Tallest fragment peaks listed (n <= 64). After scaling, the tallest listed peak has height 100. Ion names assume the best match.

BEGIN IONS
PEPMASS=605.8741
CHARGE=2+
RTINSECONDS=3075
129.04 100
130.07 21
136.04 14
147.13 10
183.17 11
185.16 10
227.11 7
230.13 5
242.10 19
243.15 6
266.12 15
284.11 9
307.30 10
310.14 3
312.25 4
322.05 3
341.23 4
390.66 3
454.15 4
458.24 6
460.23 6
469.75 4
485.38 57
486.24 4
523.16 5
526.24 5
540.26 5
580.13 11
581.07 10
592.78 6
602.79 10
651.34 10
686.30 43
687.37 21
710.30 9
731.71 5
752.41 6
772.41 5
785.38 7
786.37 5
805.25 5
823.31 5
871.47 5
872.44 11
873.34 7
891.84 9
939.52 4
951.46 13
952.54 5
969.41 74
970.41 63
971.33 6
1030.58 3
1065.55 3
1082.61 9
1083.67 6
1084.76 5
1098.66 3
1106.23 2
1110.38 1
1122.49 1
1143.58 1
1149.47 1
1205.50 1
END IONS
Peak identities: y1 147.13 | y4 460.23 | y6 686.30 | y7 785.38 | y8 872.44 | y9 969.41 | y9^2 485.38 | y10 1082.61 | b2 242.10 | b9 951.46 | y1-18 129.04 | y10-17 1065.55 | b3-17 322.05 | y6+i 687.37 | y8+i 873.34 | y10+i 1083.67
Top candidate: KLPSVPESLLK (prob. 99%)
Chemical formula: C56H99N13O16
Mass error: +0.3 ppm
Backbone bonds with an ion: 8 of 10
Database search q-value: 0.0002
Observed mass: 1209.734 Da
Order not shown by the fragments: P6-E7, S8-L9

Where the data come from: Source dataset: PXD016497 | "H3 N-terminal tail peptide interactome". Taxonomy: Xenopus laevis. Sample details: material: egg extract; extract: biotinylated H3.3 N-terminal tail peptide pull-down, streptavidin beads. The proteins underwent trypsin digestion. Spectra from Orbitrap Fusion, fragmentation method HCD. Fragments were measured at unit resolution, so match them within 0.5 m/z.